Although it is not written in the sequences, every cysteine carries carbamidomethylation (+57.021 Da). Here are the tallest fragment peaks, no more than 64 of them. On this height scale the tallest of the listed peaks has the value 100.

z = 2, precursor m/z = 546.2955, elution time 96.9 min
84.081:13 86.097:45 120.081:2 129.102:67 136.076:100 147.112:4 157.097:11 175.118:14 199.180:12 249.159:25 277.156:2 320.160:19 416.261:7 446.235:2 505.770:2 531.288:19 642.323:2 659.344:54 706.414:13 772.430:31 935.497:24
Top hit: GVYLQDQIR
Match confidence: 0.99
Modified residues: none
Elemental formula: C48H78N14O15
Theoretical neutral mass: 1090.5771 Da
Error: -0.6 ppm
Explained intensity: 90%
Backbone bonds with an ion: 6 of 8
Protein match: Outer membrane ferric siderophore receptor (PP_0267, Q88R67)
Measured neutral mass: 1090.576 Da
Assignments: [(136.076, "imm Y"), (129.102, "a2"), (659.344, "y5"), (86.097, "imm L/I"), (772.430, "y6"), (249.159, "internal-YL-CO"), (935.497, "y7"), (320.160, "b3"), (531.288, "y4"), (175.118, "y1"), (157.097, "b2"), (416.261, "y3"), (277.156, "internal-YL"), (642.323, "y5-NH3")]

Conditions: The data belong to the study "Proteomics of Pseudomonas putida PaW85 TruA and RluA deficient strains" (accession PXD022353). Sample species: Pseudomonas putida KT2440. Experimental condition: strain: PaW85 (KT2440 isogenic); material: whole cells; genotype: wild type; medium: M9 glucose + casamino acids; time: mid-log phase. Protein digestion was performed with trypsin. Mass spectrometer used: LTQ Orbitrap XL.